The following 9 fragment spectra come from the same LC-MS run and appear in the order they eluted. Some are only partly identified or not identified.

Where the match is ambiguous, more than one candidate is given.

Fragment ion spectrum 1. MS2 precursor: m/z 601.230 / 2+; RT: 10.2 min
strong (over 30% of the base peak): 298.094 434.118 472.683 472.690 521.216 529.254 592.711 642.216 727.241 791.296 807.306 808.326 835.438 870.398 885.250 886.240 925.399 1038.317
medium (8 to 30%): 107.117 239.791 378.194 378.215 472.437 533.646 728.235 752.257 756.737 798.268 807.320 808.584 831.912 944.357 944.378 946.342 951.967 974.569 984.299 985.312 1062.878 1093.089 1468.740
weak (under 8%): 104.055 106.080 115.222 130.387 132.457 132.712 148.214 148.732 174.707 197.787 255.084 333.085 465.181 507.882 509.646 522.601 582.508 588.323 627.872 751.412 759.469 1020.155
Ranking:
#1 C(cam)PHC(cam)SY(ph)VAK (confidence 0.99)
Chemical formula: C47H73N14O17PS2 | Calculated monoisotopic mass: 1200.4457 Da | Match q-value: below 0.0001 | Organism: Homo sapiens
Peaks accounted for: b6-18^2 (434.118) | y7^2 (472.690) | y8^2 (521.216) | precursor-17^2 (592.711) | b5 (642.216) | y6 (807.306) | b6 (885.250) | y7 (944.378) | b7 (984.299)

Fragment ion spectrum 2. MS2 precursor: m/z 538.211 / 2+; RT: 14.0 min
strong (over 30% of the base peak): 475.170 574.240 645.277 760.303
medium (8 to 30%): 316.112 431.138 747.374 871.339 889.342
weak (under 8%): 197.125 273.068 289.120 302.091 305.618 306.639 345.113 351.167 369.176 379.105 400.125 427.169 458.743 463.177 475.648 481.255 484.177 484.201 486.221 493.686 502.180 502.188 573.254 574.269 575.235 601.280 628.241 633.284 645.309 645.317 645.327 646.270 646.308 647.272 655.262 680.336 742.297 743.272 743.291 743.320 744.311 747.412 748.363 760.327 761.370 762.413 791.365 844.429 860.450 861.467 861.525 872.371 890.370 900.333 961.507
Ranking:
#1 DAEDAVY(ph)GR (confidence 0.99)
Chemical formula: C41H63N12O20P | Calculated monoisotopic mass: 1074.4019 Da | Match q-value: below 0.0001 | Organism: Homo sapiens
Peaks accounted for: b3 (316.112) | internal VY(ph)G (400.125) | b4 (431.138) | y3 (475.170) | b5-18 (484.177) | b5 (502.180) | y4 (574.240) | y5-17 (628.241) | y5 (645.277) | y6-18 (742.297) | y6-17 (743.272) | y6 (760.303) | y7-18 (871.339) | y7 (889.342)

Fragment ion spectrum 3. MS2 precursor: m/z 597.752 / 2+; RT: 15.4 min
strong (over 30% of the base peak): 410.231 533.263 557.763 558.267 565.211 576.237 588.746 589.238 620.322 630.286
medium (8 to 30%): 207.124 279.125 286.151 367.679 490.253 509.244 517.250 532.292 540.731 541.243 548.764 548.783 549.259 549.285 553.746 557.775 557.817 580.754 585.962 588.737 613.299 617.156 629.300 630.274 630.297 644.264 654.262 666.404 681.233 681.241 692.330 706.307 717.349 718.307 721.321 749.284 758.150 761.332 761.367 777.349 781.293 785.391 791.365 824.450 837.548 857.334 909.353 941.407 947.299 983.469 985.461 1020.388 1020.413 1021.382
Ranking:
#1 REQTDFY(ph)R (confidence 0.99)
Chemical formula: C48H72N15O19P | Calculated monoisotopic mass: 1193.4867 Da | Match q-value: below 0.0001 | Organism: Homo sapiens
Peaks accounted for: b2 (286.151) | precursor-98^2 (548.764) | y3 (565.211) | precursor-18^2 (588.746) | precursor-17^2 (589.238) | b5 (630.286) | b6 (777.349) | y5 (781.293) | y6 (909.353) | b7 (1020.388) | y7-17 (1021.382)

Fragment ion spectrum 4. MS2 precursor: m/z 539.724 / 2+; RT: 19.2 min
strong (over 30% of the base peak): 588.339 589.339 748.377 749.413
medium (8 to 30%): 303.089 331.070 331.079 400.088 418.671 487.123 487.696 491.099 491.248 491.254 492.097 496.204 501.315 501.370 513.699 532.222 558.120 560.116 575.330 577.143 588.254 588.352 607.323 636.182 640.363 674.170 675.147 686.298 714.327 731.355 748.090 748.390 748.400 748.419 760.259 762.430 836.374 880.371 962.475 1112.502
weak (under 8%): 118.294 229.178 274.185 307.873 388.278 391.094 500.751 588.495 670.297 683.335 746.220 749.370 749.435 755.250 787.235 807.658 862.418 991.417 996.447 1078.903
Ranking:
#1 SY(ph)C(cam)SNLVR (confidence 0.99)
Chemical formula: C41H68N13O17PS | Calculated monoisotopic mass: 1077.4314 Da | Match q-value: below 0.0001 | Organism: Homo sapiens
Peaks accounted for: y2 (274.185) | b2 (331.070) | y7-17^2 (487.696) | b3 (491.099) | y7^2 (496.204) | y4 (501.315) | b4-18 (560.116) | y5 (588.352) | b5-18 (674.170) | b5-17 (675.147) | y6-17 (731.355) | y6 (748.377) | b6-18 (787.235) | y7 (991.417)

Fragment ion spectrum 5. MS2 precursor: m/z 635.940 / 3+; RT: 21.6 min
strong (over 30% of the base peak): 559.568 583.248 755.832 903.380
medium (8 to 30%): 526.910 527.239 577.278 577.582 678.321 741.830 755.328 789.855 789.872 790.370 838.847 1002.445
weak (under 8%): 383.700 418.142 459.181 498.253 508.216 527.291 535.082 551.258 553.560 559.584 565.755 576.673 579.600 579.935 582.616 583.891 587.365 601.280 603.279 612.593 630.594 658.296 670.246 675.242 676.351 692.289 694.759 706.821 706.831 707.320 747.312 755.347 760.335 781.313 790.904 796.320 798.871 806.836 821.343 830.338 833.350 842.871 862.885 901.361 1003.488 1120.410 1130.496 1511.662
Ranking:
#1 ASAPS(ph)PNAQVAC(cam)DHC(cam)LK (confidence 0.90)
Chemical formula: C74H121N24O29PS2 | Calculated monoisotopic mass: 1904.7910 Da | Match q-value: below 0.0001 | Organism: Homo sapiens
Peaks accounted for: y14^3 (559.568) | y9^2 (565.755) | y15^3 (583.248) | y10^2 (601.280) | precursor-98^3 (603.279) | y11^2 (658.296) | b8-98 (678.321) | y12^2 (706.821) | y12^2 iso1 (707.320) | y13-18^2 (781.313) | y14-98^2 (789.855) | y14-17^2 (830.338) | y14^2 (838.847) | y7 (903.380) | y8 (1002.445) | y9 (1130.496)

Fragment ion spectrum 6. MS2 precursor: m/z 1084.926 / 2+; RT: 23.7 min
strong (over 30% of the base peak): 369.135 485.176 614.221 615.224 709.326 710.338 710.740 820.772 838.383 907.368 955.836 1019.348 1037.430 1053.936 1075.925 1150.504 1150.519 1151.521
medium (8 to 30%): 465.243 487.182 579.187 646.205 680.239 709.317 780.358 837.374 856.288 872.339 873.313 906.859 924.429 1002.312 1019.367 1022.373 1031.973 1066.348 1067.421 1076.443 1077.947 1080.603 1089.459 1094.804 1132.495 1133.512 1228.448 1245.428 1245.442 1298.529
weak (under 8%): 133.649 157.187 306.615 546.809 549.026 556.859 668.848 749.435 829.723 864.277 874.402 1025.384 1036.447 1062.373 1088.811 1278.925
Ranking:
#1 IY(ph)QEEEM(ox)PESGAGSEFNR (confidence 0.90)
Chemical formula: C87H130N23O38PS | Calculated monoisotopic mass: 2167.8405 Da | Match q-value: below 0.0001 | Organism: Homo sapiens
Peaks accounted for: b3 (485.176) | b4 (614.221) | y6 (709.326) | y7 (780.358) | y8 (837.374) | y16^2 (906.859) | y16^2 iso1 (907.368) | y9 (924.429) | b7-17 (1002.312) | b7 (1019.348) | y17-18^2 (1019.367) | y10-17 (1036.447) | precursor-18^2 (1075.925) | y11-18 (1132.495) | y11 (1150.519) | y11 iso1 (1151.521) | b9 (1245.442)

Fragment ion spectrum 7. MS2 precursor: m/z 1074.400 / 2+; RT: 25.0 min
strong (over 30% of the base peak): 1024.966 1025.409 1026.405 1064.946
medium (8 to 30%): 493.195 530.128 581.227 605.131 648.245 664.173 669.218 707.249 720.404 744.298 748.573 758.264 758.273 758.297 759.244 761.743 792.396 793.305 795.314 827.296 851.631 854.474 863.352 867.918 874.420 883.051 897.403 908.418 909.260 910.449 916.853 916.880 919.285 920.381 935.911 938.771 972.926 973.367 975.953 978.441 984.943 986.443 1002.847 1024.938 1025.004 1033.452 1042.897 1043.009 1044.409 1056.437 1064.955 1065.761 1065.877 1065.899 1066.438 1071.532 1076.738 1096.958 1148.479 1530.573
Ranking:
#1 NDREYDS(ph)GDT(ph)DEIIAM(ox)K (confidence 0.35)
#2 NDREY(ph)DS(ph)GDTDEIIAM(ox)K (confidence 0.20)
#3 anything else (confidence 0.45)
Localization is not certain.
Peaks accounted for for the leading candidate: y6 (720.404) | b6 (793.305) | precursor-98^2 (1025.409) | precursor-17^2 (1065.877)

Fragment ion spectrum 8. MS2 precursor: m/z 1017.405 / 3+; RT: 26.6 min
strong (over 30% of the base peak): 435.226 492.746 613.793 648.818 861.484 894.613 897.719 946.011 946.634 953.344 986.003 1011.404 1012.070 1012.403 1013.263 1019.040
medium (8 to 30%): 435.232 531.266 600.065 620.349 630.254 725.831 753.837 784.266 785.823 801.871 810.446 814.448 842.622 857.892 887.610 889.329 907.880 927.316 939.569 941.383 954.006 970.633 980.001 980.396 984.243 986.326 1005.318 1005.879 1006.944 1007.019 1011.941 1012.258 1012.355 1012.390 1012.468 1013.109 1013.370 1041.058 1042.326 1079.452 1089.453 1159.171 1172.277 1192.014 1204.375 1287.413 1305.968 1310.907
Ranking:
#1 NDQDTWDY(ph)TNPNLS(ph)GQGDPGSNPNKR (confidence 0.35)
#2 NDQDT(ph)WDYTNPNLS(ph)GQGDPGSNPNKR (confidence 0.10)
#3 anything else (confidence 0.55)
Localization is not certain.
Peaks accounted for for the leading candidate: y8^2 (435.232) | y9^2 (492.746) | y12^2 (613.793) | y14^2 (753.837) | y17-17^2 (907.880) | precursor-18^3 (1011.404) | y19-18^2 (1079.452)

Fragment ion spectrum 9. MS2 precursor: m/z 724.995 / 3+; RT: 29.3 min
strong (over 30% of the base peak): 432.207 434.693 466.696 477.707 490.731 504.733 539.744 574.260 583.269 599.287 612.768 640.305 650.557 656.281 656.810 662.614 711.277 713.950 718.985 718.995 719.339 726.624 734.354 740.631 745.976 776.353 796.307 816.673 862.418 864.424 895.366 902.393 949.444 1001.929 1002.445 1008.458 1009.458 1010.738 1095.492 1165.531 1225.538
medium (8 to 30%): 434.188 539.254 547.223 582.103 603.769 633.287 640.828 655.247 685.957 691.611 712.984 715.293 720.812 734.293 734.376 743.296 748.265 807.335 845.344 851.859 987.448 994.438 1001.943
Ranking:
#1 AVTSGHY(ph)VLSESQSELEEK (confidence 0.90)
Chemical formula: C89H142N23O38P | Calculated monoisotopic mass: 2171.9624 Da | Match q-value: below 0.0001 | Organism: Homo sapiens
Peaks accounted for: b9^2 (504.733) | y9^2 (539.744) | y10-18^2 (574.260) | y10^2 (583.269) | b11-18^2 (603.769) | b11^2 (612.768) | b12^2 (656.281) | precursor-18^3 (718.995) | y6 (734.354) | b7 (796.307) | y7 (862.418) | b8 (895.366) | y8 (949.444) | y17^2 (1001.929) | b9 (1008.458) | b10 (1095.492) | y10 (1165.531)

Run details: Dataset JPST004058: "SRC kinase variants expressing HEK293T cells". Organism(s): Homo sapiens. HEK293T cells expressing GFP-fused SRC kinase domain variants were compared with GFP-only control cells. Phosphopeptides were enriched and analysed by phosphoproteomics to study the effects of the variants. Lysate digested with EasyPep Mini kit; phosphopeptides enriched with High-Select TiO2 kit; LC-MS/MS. Conditions of this sample: strain: HEK293T; material: cell lysate; extract: TiO2 phosphopeptide enrichment. Enzyme used for proteolysis: trypsin.